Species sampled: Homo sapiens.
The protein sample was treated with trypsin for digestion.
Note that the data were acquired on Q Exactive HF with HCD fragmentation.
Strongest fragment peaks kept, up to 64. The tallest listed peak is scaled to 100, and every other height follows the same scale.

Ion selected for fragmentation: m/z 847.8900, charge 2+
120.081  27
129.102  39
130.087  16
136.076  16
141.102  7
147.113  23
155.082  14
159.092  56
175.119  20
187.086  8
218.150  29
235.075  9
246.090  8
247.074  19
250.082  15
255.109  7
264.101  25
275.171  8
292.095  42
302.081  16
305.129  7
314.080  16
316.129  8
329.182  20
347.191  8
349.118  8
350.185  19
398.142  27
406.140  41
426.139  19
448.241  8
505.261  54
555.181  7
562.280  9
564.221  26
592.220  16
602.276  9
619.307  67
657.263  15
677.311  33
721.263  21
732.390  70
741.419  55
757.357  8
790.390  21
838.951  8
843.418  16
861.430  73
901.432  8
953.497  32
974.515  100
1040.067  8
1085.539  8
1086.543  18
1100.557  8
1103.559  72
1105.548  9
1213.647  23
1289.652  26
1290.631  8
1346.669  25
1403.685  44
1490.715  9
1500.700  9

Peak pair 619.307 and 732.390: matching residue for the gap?
gap=113.083; residue=leucine or isoleucine (L/I); residue mass=113.084

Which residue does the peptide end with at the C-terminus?
Lysine [K].

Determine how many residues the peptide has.
Peptide length = 15 residues.

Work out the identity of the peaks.
y9 = 974.52, y8 = 861.43, y10 = 1103.56, y7 = 732.39, y6 = 619.31, immonium W = 159.09, y5 = 505.26, y13 = 1403.69, b2 = 292.10, b4 = 406.14, y1-H2O = 129.10, y2 = 218.15, a5 = 564.22, a2 = 264.10, y12 = 1346.67, y1 = 147.11, b6 = 721.26, y3-H2O = 329.18, y10-NH3 = 1086.54, y8-H2O = 843.42, b5 = 592.22, y1-NH3 = 130.09, b6-CH4SO = 657.26, y14 = 1490.72, y6-NH3 = 602.28, b3 = 349.12, y3 = 347.19, y10-H2O = 1085.54, y4 = 448.24, int WE = 316.13

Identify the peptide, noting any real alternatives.
[Carbamidomethyl]-M[Oxidation]SGGWELELNGTEAK
Confidence: 90%
Next best: nothing close

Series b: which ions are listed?
b2, b3, b4, b5 and b6.

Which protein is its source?
Complement component 1 Q subcomponent-binding protein, mitochondrial (C1QBP, Q07021), residues 105 to 119.

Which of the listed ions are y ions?
y1, y2, y3, y4, y5, y6, y7, y8, y9, y10, y12, y13 and y14.